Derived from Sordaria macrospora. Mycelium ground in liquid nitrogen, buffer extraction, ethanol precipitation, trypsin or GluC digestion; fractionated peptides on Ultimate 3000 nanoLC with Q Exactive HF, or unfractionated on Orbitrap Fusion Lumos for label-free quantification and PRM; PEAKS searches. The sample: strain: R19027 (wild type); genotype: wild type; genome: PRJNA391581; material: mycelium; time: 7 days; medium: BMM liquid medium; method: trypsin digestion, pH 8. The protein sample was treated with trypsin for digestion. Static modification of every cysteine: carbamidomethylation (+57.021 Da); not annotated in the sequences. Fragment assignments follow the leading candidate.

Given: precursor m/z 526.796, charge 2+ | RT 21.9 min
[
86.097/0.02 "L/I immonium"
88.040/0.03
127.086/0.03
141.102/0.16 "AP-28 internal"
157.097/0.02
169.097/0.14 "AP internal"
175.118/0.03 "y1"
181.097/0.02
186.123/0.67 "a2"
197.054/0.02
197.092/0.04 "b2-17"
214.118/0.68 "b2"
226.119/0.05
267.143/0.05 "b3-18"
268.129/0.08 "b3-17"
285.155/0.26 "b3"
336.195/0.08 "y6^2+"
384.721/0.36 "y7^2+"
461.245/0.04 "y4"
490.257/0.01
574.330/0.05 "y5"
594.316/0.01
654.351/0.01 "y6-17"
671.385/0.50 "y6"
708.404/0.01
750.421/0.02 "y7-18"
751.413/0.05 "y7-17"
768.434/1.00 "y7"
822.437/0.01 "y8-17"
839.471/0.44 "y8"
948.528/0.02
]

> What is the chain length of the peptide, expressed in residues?
It has 10 residues.

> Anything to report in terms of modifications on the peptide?
Nope.

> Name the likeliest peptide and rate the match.
- NVAPPLSQAR: 0.99